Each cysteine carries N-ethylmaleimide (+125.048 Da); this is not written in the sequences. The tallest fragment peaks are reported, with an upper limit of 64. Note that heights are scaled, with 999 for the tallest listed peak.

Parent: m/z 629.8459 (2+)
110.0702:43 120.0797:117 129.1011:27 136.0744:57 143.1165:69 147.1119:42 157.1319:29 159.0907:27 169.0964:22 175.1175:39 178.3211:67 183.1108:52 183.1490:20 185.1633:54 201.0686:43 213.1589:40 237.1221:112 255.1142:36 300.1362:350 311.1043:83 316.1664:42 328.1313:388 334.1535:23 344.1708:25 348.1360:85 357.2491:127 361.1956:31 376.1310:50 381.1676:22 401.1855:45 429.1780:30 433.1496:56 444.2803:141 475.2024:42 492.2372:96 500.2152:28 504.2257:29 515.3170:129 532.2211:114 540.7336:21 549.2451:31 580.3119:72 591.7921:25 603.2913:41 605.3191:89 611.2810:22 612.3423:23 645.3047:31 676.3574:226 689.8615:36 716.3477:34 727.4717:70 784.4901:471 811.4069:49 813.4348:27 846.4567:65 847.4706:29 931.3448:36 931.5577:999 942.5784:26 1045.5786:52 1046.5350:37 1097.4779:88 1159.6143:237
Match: VCFGVLASPLK
P(correct): 0.99
Modifications: only the fixed ones; Precursor mass error: -1.5 ppm; Share of listed intensity explained: 64%; Bonds covered: 8 of 10; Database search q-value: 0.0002
Peaks accounted for:
* 931.56 = y9
* 784.49 = y8
* 328.13 = b2
* 300.14 = a2
* 1159.61 = y10
* 444.28 = y4
* 515.32 = y5
* 357.25 = y3
* 120.08 = imm(F)
* 532.22 = b4
* 348.14 = internal-CF-CO
* 580.31 = y10++
* 727.47 = y7
* 433.15 = internal-CFG
* 185.16 = internal-VL-CO
* 376.13 = internal-CF
* 475.20 = b3
* 147.11 = y1
* 213.16 = internal-VL
* 504.23 = a4
* 129.10 = y1-H2O

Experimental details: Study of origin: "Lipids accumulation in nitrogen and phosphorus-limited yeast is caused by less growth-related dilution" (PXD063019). The study covers Yarrowia lipolytica and Rhodotorula toruloides. Recorded for this sample: strain: IFO0880; material: cells; method: label-free data-dependent acquisition, Orbitrap Fusion Lumos. Proteins were proteolysed with trypsin. Fragmentation | HCD.